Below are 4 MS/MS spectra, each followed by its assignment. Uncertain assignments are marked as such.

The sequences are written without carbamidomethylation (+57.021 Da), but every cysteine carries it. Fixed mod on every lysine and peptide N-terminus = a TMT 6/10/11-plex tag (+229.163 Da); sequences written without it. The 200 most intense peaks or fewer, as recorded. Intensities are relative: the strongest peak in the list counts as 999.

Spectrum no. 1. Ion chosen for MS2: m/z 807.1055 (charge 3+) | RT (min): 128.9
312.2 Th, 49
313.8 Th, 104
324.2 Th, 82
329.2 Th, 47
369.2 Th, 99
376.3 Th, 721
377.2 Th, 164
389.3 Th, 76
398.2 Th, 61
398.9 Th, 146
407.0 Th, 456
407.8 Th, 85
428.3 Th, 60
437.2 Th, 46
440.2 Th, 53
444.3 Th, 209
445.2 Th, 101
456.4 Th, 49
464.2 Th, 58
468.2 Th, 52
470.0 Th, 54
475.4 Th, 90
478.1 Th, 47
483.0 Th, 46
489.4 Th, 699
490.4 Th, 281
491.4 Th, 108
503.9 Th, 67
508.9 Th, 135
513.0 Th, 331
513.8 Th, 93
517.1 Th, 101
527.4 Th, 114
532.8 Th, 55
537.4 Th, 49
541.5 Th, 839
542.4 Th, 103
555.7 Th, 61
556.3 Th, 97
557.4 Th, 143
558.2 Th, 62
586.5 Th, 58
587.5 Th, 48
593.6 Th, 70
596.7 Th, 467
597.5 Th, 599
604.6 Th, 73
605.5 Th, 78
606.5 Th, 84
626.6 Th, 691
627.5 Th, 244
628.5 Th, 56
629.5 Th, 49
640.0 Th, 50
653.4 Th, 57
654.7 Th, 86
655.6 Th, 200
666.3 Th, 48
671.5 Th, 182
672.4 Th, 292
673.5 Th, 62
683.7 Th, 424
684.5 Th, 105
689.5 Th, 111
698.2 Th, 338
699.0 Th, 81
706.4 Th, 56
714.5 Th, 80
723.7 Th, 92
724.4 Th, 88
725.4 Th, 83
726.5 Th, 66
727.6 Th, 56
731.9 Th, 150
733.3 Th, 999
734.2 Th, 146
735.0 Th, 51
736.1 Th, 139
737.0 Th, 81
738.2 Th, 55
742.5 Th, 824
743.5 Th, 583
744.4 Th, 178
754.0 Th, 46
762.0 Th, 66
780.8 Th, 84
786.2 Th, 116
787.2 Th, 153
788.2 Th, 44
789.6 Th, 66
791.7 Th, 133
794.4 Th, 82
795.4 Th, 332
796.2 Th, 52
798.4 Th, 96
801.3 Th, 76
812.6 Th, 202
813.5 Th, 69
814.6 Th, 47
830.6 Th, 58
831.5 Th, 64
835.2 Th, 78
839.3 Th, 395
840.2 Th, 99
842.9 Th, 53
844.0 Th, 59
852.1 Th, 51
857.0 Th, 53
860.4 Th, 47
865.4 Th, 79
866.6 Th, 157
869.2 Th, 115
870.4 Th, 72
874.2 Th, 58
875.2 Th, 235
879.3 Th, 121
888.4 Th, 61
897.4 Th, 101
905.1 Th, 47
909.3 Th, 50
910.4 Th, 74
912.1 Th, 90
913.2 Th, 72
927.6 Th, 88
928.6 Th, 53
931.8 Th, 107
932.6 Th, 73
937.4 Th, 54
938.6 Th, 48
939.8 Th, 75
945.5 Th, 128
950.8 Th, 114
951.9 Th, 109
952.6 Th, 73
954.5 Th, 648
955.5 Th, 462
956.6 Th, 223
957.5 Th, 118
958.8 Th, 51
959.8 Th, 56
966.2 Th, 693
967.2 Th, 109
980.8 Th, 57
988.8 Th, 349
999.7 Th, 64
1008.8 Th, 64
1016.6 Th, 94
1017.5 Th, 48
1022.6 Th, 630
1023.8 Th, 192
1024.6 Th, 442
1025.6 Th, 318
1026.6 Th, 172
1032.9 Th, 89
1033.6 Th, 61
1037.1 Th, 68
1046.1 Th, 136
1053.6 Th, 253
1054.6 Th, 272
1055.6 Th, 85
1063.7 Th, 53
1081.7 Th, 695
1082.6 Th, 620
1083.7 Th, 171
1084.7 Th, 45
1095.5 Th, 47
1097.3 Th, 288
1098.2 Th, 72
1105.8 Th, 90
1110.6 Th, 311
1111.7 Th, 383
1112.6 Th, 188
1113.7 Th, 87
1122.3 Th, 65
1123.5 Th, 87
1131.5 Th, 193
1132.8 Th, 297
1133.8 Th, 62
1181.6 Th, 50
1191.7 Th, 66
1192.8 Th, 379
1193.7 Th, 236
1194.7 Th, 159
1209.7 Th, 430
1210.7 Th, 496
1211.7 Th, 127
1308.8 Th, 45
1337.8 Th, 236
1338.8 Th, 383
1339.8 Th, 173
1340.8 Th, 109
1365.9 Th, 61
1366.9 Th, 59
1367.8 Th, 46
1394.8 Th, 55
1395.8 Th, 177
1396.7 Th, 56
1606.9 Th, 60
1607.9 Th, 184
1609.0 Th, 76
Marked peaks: 376.3 = y1 | 489.4 = y2 | 626.6 = y3 | 313.8 = y3²⁺ | 812.6 = y4 | 407.0 = y4²⁺ | 927.6 = y5 | 1024.6 = y6 | 513.0 = y6²⁺ | 1081.7 = y7 | 541.5 = y7²⁺ | 1210.7 = y8 | 655.6 = y9²⁺ | 683.7 = y10²⁺ | 733.3 = y11²⁺ | 839.3 = y13²⁺ | 875.2 = y14²⁺ | 988.8 = y16²⁺ | 1046.1 = y17²⁺ | 329.2 = b1 | 444.3 = b2 | 557.4 = b3 | 671.5 = b4 | 742.5 = b5 | 954.5 = b7 | 1053.6 = b8 | 1110.6 = b9 | 1209.7 = b10 | 1338.8 = b11 | 1395.8 = b12 | 1607.9 = b14 | 897.4 = b15²⁺ | 966.2 = b16²⁺ | 1022.6 = b17²⁺ | 1191.7 = b10-H2O | 689.5 = b12-H2O²⁺ | 698.2 = y17³⁺ or b12²⁺ | 377.2 = y1 isotope | 490.4 = y2 isotope | 558.2 = b3 isotope | 627.5 = y3 isotope | 813.5 = y4 isotope | 928.6 = y5 isotope | 955.5 = b7 isotope | 1025.6 = y6 isotope | 1211.7 = y8 isotope | 1339.8 = b11 isotope | 1396.7 = b12 isotope | 1609.0 = b14 isotope
Proposed sequence: VDINAPDVGVQ[+0.9840]GPDWHLK
Posterior probability: 85%
Next best: VDIN[+0.9840]APDVGVQGPDWHLK [10%]
Too few site-determining ions to place the modification firmly.
Chemical formula: C104[13C]8H173N25[15N]2O32
Mass error: -0.1 ppm
Share of listed intensity explained: 50%
Cleavages seen: 16 of 17
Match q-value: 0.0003
Species: Homo sapiens
Residues whose order the peaks leave open: P6-D7

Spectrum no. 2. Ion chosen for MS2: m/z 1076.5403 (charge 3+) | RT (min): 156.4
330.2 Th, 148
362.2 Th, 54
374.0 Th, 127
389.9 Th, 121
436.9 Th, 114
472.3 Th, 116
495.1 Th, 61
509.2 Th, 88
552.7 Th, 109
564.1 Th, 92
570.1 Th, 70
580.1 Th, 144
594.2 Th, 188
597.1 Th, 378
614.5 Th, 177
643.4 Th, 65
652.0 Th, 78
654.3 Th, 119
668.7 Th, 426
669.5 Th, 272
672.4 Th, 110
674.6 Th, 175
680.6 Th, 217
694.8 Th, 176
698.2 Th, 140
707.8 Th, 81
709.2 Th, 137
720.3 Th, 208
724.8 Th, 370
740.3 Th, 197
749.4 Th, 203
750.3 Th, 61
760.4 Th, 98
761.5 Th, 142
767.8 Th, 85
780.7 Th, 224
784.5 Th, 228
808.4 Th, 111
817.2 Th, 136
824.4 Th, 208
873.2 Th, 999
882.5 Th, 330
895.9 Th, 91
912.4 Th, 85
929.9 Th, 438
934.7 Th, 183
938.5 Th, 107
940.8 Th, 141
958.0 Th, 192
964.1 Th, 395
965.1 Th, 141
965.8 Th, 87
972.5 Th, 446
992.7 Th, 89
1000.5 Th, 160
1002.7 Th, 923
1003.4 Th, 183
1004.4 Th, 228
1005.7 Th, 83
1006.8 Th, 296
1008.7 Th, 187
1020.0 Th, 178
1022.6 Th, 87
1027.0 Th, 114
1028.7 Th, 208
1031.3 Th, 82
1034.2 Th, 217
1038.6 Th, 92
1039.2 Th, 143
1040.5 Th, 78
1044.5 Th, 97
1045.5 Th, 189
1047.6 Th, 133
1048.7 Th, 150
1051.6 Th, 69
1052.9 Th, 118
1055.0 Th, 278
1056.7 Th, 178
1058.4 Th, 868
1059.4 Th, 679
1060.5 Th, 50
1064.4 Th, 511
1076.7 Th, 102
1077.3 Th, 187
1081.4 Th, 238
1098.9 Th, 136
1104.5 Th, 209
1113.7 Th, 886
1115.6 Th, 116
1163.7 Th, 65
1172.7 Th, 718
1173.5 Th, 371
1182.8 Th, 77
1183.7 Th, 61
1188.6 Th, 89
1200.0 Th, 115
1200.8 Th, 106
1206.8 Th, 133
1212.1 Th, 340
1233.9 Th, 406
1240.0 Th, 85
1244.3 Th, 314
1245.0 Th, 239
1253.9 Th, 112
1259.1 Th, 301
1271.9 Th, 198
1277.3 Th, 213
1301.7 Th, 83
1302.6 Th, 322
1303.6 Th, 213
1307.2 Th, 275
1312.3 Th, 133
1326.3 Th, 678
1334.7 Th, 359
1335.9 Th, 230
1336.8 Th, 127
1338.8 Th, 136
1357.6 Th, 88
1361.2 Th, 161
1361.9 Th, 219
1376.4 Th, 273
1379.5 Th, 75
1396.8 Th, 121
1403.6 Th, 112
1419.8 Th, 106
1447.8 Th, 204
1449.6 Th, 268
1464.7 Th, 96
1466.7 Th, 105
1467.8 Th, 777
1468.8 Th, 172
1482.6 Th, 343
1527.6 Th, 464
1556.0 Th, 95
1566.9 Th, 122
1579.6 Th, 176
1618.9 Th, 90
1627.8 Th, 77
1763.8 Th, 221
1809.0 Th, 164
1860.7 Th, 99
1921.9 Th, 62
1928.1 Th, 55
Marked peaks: 740.3 = y6 | 1002.7 = y8 | 1115.6 = y9 | 1172.7 = y10 | 1301.7 = y11 | 1464.7 = y12 | 1212.1 = y21²⁺ | 1206.8 = b10 | 1763.8 = b15 | 882.5 = b15²⁺ | 964.1 = b16²⁺ | 1028.7 = b17²⁺ | 1113.7 = b19²⁺ | 1326.3 = b22²⁺ | 1527.6 = b26²⁺ | 1188.6 = b10-H2O | 1467.8 = b25-H2O²⁺ | 1173.5 = y10 isotope
Proposed sequence: TLSSSTQ[+0.9840]ASIEIDSLYEGIDFYTSITR
Posterior probability: 70%

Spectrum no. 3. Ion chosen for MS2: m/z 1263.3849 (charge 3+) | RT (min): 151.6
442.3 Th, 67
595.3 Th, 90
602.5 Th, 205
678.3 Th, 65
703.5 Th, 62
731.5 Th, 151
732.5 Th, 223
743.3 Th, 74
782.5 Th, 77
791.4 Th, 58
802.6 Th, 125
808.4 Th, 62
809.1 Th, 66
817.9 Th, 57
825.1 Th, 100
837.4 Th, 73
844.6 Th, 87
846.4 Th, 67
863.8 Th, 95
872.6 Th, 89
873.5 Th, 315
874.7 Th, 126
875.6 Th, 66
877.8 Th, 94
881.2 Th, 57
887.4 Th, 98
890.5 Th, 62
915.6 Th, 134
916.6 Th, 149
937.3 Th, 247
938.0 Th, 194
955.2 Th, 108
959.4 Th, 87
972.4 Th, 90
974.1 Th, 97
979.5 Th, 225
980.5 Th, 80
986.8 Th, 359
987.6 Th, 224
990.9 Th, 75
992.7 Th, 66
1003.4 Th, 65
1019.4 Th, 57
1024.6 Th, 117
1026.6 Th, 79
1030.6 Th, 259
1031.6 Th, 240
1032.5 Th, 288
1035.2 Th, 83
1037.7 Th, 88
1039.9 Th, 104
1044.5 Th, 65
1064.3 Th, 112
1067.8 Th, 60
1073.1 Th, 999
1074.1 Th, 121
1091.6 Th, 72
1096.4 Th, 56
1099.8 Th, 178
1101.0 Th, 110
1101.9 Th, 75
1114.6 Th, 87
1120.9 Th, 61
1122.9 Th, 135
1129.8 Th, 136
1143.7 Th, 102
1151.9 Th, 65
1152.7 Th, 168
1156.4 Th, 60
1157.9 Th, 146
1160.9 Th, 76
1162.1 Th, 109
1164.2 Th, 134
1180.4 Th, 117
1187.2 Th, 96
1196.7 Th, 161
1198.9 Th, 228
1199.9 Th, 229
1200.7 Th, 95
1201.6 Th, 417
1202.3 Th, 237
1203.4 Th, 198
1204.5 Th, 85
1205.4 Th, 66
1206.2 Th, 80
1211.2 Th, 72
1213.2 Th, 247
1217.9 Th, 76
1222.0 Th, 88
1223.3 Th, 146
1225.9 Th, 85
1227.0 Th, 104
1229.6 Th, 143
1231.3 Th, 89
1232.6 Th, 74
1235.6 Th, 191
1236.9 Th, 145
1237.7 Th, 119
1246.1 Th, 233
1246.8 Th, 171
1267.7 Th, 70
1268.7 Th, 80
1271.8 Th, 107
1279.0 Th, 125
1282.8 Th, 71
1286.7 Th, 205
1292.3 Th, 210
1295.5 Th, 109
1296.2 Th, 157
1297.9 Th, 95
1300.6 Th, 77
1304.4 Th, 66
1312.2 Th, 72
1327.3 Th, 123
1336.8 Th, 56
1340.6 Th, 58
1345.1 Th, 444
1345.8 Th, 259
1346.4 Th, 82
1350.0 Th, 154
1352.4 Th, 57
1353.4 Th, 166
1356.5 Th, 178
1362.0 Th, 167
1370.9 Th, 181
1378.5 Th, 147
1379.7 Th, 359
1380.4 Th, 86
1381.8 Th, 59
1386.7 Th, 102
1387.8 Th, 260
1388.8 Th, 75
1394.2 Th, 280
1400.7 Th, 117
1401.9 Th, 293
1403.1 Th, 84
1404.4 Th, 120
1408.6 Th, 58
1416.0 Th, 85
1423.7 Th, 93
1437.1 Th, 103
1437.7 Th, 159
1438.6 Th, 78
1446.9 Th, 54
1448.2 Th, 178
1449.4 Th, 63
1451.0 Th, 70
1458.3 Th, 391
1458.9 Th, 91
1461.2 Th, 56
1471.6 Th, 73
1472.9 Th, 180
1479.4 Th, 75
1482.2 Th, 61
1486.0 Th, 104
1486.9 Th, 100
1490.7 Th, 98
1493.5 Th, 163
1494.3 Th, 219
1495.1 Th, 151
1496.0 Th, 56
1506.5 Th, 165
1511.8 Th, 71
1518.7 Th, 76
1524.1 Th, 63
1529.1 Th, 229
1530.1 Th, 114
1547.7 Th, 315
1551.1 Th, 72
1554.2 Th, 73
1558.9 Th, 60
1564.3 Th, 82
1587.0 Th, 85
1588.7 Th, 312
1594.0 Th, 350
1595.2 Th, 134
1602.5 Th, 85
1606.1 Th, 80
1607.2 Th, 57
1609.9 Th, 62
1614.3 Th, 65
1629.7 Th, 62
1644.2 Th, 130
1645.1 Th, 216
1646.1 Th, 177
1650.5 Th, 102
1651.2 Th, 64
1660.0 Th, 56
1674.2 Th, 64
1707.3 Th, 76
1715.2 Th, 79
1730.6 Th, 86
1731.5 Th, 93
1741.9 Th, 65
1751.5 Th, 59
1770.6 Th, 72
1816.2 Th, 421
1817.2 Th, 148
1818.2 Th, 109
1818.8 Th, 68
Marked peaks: 602.5 = y3 | 731.5 = y4 | 802.6 = y5 | 873.5 = y6 | 986.8 = y7 | 1099.8 = y8 | 1198.9 = y9 | 1297.9 = y10 | 1486.0 = y12 | 1587.0 = y13 | 1644.2 = y14 | 1816.2 = y16 | 1201.6 = y19²⁺ | 1379.7 = y22²⁺ | 1437.1 = y23²⁺ | 442.3 = b2 | 844.6 = b5 | 915.6 = b6 | 1030.6 = b7 | 1143.7 = b8 | 1271.8 = b9 | 1386.7 = b10 | 872.6 = b11²⁺ | 937.3 = b12²⁺ | 1202.3 = b18²⁺ | 1295.5 = b20²⁺ | 1345.1 = b21²⁺ | 1458.3 = b23²⁺ | 1493.5 = b24²⁺ | 703.5 = a4 | 1529.1 = y25²⁺ or b25²⁺ | 987.6 = y7 isotope | 1101.0 = y8 isotope | 1486.9 = y12 isotope | 1817.2 = y16 isotope
Proposed sequence: VLCELADLQDKEVGDGTTSVVIIAAELLK with an M+1 precursor
Posterior probability: 30%
Next best: VLCELADLQ[+0.9840]DKEVGDGTTSVVIIAAELLK [25%]
Either deamidation, or the instrument picked a heavier isotope.

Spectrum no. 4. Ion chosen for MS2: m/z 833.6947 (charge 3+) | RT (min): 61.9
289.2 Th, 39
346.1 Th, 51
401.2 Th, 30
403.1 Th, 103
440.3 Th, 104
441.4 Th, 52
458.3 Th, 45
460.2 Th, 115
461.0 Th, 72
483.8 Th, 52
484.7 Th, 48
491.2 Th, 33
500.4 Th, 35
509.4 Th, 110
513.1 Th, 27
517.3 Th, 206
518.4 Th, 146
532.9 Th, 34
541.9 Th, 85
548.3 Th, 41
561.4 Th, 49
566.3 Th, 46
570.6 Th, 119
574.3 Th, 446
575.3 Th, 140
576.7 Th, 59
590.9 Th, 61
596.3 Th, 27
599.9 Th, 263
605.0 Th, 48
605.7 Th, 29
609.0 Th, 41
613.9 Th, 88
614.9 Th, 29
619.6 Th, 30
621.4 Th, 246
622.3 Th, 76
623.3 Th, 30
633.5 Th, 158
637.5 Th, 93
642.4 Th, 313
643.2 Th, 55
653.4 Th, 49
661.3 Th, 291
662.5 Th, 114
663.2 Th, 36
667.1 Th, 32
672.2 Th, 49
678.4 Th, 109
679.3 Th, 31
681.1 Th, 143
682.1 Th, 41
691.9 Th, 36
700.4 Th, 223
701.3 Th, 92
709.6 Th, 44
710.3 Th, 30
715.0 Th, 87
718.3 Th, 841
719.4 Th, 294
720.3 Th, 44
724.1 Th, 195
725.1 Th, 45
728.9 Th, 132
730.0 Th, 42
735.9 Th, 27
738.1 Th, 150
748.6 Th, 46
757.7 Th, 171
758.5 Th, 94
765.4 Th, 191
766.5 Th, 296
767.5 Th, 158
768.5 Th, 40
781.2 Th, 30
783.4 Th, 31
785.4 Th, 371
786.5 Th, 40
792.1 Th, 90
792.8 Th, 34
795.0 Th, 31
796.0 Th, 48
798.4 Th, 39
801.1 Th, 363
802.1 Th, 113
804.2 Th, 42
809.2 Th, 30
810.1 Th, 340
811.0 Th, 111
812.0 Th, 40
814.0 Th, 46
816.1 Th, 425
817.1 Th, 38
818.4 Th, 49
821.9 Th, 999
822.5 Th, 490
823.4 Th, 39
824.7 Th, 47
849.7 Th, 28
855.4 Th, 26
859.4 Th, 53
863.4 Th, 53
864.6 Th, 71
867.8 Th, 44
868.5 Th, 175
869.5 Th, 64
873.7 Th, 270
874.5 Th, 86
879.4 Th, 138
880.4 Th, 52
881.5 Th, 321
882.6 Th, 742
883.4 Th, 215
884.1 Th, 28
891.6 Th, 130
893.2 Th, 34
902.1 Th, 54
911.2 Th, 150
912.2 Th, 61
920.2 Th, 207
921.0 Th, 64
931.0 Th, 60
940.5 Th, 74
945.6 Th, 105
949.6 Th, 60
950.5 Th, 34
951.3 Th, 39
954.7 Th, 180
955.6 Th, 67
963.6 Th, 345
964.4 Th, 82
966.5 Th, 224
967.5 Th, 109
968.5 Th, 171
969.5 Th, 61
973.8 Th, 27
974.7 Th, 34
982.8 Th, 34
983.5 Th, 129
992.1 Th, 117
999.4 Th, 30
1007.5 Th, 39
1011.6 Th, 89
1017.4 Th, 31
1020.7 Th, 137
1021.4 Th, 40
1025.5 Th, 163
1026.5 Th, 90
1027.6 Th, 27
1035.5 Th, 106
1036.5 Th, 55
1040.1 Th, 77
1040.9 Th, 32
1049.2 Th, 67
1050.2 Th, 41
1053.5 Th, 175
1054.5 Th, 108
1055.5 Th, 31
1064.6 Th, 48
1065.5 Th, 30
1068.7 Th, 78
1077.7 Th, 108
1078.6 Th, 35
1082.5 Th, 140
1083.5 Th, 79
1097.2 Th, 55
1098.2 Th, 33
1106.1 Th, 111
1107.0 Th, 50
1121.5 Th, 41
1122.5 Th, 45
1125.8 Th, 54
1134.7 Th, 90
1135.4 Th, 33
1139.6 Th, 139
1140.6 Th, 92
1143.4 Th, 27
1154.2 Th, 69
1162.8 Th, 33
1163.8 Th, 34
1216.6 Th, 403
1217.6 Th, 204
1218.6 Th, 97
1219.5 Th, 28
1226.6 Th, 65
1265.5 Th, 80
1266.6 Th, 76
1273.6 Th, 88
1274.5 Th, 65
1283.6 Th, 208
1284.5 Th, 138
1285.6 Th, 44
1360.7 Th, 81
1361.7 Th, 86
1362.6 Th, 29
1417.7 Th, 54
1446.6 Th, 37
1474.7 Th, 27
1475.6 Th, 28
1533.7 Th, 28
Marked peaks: 289.2 = y3 | 403.1 = y5 | 460.2 = y6 | 517.3 = y7 | 574.3 = y8 | 661.3 = y9 | 718.3 = y10 | 881.5 = y11 | 968.5 = y12 | 1025.5 = y13 | 1082.5 = y14 | 541.9 = y14²⁺ | 1139.6 = y15 | 570.6 = y15²⁺ | 1226.6 = y16 | 613.9 = y16²⁺ | 1283.6 = y17 | 642.4 = y17²⁺ | 1446.6 = y18 | 724.1 = y18²⁺ | 1533.7 = y19 | 401.2 = b3 | 458.3 = b4 | 621.4 = b5 | 678.4 = b6 | 765.4 = b7 | 822.5 = b8 | 879.4 = b9 | 966.5 = b10 | 1053.5 = b11 | 1216.6 = b12 | 1273.6 = b13 | 1360.7 = b14 | 681.1 = b14²⁺ | 1417.7 = b15 | 1474.7 = b16 | 738.1 = b16²⁺ | 766.5 = b17²⁺ | 810.1 = b18²⁺ | 891.6 = b19²⁺ | 920.2 = b20²⁺ | 963.6 = b21²⁺ | 992.1 = b22²⁺ | 1020.7 = b23²⁺ | 1077.7 = b25²⁺ | 1106.1 = b26²⁺ | 1134.7 = b27²⁺ | 863.4 = y11-H2O | 1007.5 = y13-H2O | 1035.5 = b11-H2O | 728.9 = b16-H2O²⁺ | 801.1 = b18-H2O²⁺ | 882.6 = b19-H2O²⁺ | 954.7 = b21-H2O²⁺ | 1011.6 = b23-H2O²⁺ | 700.4 = y10-H2O or b15-H2O²⁺ | 575.3 = y8 isotope | 622.3 = b5 isotope | 662.5 = y9 isotope | 679.3 = b6 isotope | 719.4 = y10 isotope | 823.4 = b8 isotope | 880.4 = b9 isotope | 967.5 = b10 isotope | 969.5 = y12 isotope | 1026.5 = y13 isotope | 1036.5 = b11-H2O isotope | 1054.5 = b11 isotope | 1083.5 = y14 isotope | 1140.6 = y15 isotope | 1217.6 = b12 isotope | 1274.5 = b13 isotope | 1284.5 = y17 isotope | 1361.7 = b14 isotope | 1475.6 = b16 isotope
Proposed sequence: GGGGYGSGGSSYGSGGGSYGSGGGGGGGR
Posterior probability: 99%
Chemical formula: C97[13C]4H148N33[15N]O41
Mass error: -0.9 ppm
Share of listed intensity explained: 57%
Cleavages seen: 25 of 28
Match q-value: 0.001
Species: Homo sapiens
Peptide ends: one end was not made by the enzyme
Residues whose order the peaks leave open: G1-G3, G28-R29

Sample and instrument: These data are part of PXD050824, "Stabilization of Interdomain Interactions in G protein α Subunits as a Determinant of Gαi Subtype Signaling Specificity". The sample material stems from Homo sapiens. Enzymatic digestion was performed using trypsin. Data were collected with CID fragmentation on Orbitrap Fusion. Fragment tolerance: 0.5 m/z.